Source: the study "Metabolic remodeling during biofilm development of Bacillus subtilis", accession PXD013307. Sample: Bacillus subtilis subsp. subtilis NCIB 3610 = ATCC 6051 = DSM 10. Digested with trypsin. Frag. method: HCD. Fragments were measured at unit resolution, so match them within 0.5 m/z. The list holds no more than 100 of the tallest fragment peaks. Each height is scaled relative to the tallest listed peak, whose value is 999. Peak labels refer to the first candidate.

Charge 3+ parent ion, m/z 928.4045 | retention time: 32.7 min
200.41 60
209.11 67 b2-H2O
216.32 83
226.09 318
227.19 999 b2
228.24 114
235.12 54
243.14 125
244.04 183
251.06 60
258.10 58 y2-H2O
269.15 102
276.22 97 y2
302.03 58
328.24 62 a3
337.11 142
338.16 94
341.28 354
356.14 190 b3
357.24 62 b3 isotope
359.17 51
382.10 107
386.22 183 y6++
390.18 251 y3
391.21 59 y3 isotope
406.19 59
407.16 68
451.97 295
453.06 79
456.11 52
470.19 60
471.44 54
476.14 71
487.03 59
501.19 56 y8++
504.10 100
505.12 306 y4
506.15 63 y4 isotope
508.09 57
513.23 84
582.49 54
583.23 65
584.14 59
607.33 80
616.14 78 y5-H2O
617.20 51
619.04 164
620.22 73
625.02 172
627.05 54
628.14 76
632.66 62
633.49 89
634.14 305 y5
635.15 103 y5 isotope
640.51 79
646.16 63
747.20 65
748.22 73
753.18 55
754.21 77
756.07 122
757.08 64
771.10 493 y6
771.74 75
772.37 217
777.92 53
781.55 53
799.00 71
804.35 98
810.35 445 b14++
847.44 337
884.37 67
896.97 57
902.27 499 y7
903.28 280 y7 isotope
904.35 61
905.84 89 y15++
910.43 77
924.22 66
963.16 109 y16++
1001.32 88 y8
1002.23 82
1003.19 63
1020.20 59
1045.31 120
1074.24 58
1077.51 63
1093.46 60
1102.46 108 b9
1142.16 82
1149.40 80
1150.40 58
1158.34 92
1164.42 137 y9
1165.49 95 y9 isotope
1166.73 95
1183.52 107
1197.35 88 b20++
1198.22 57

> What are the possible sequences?
1) IIEPQDYDKTDADDYVMHEDNEK - near certain

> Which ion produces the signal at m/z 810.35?
The ion b14++ accounts for m/z 810.35: the first 14 residues (IIEPQDYDKTDADD), charge 2+.